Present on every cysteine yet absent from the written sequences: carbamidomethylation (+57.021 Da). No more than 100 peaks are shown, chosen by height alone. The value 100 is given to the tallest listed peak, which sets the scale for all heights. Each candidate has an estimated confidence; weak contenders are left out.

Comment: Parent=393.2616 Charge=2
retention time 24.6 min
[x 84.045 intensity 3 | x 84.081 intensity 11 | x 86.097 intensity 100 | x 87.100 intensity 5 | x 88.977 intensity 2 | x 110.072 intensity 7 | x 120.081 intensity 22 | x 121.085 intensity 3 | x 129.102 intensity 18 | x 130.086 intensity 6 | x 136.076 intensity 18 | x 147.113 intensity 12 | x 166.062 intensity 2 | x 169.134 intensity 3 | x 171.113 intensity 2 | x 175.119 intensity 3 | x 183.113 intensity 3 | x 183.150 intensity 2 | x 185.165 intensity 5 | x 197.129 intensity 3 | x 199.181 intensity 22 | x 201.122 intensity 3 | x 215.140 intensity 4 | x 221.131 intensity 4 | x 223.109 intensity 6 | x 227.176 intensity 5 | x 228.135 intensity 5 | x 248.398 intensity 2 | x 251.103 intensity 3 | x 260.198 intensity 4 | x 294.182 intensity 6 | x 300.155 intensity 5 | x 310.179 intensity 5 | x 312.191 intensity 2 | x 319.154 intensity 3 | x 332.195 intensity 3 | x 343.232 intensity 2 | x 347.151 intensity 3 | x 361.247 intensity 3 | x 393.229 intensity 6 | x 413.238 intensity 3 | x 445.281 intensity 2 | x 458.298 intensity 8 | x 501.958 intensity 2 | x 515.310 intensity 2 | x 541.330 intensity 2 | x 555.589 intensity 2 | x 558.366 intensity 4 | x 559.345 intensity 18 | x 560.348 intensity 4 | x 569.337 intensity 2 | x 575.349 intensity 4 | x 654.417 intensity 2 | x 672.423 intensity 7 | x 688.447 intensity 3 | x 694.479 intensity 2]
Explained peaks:
147.113 → y1
260.198 → y2
361.247 → y3
458.298 → y4
559.345 → y5
672.423 → y6
227.176 → b2
129.102 → y1-H2O
130.086 → y1-NH3
343.232 → y3-H2O
541.330 → y5-H2O
654.417 → y6-H2O
199.181 → a2
197.129 → internal IT-H2O
215.140 → internal IT
294.182 → internal ITP-H2O
300.155 → internal TPT
312.191 → internal ITP
413.238 → internal ITPT
84.081 → imm K-NH3
86.097 → imm L/I
87.100 → imm L/I iso1
560.348 → y5 iso1
Candidate: IITPTLK - 98%
Mods: none
Elemental formula: C37H68N8O10
Calculated mass: 784.5058 Da
Precursor mass error: +3.6 ppm
Explained intensity: 64%
Bond coverage: 6 of 6
Observed mass: 784.509 Da

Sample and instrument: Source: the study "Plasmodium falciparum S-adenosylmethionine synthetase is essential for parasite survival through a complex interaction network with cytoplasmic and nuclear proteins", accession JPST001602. Sample conditions: organism: Plasmodium falciparum; strain: NF54; extract: streptavidin pull-down of biotinylated proteins; method: nanoLC-MS/MS Orbitrap Exploris 480 DDA positive mode. The protease used was trypsin. Method used for fragmentation: HCD.